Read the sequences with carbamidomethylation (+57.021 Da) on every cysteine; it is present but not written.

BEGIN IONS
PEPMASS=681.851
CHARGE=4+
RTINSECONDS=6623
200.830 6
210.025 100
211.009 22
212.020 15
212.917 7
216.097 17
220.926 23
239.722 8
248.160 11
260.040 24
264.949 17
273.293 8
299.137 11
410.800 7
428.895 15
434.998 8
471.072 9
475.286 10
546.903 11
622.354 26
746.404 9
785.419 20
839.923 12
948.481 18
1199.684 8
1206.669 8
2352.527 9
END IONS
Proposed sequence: TNLPQRKPQNQWEGVYYFGGITK (confidence 90%)
Modifications: none | Formula: C125H186N34O35 | Calculated monoisotopic mass: 2723.3820 Da | Bonds covered: 6 of 22
Annotation:
248.160 y2 +TK
475.286 y5 +GGI
622.354 y6 +F
785.419 y7 +Y
948.481 y8 +Y
216.097 b2 +TN

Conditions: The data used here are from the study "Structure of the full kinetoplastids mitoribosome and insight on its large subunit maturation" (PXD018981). The study covers Leishmania tarentolae and Trypanosoma cruzi cruzi. The proteins had been digested by trypsin. Which instrument? Q Exactive.